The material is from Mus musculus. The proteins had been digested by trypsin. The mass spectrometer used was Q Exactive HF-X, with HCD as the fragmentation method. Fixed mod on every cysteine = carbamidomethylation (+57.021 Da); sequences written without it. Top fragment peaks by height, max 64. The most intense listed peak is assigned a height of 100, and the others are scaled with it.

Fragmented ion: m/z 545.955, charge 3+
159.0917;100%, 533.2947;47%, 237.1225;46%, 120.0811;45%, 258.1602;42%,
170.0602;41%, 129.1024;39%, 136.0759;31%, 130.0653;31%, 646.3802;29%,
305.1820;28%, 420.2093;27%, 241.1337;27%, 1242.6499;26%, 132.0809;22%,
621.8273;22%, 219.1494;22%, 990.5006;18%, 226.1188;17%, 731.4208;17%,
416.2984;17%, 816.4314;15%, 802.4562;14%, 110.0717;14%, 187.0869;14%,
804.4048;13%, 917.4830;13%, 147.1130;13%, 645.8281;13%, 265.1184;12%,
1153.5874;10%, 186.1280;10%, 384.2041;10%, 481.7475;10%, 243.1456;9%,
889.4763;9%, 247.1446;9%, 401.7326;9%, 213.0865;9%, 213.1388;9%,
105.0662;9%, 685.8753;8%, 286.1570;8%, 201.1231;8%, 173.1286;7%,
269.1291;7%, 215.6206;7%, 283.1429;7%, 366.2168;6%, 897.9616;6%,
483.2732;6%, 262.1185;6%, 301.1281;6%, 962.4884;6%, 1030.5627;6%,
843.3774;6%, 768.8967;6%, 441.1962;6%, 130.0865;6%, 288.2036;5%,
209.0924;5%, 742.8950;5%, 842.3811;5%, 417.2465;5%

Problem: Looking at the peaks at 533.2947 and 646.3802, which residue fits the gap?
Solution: The spacing comes out at 113.0855. That corresponds to leucine or isoleucine (L/I), residue mass 113.0841.

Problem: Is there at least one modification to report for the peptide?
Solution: No reportable modification.

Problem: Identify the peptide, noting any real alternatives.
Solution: VFVHYTGWLLDGTK - secure, 99%

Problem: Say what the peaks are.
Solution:
110.0717 H immonium
120.0811 F immonium
129.1024 y1-H2O
130.0865 y1-NH3
136.0759 Y immonium
147.1130 y1
159.0917 W immonium
219.1494 a2
237.1225 internal YT-CO
247.1446 b2
265.1184 internal YT
301.1281 internal HY
305.1820 y3
384.2041 internal FVH
420.2093 y4
483.2732 b4
533.2947 y5
645.8281 y11++
646.3802 y6
768.8967 y13++
804.4048 b7
889.4763 y8
1153.5874 y10

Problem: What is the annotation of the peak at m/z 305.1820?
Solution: The m/z 305.1820 peak is y3, meaning the last 3 residues (GTK), charge 1+.

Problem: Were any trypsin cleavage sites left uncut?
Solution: No missed cleavages.

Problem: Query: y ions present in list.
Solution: y1, y3, y4, y5, y6, y8, y10, y11 and y13.

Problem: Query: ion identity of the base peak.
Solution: m/z 159.0917 is identified as W immonium, representing the immonium ion of tryptophan.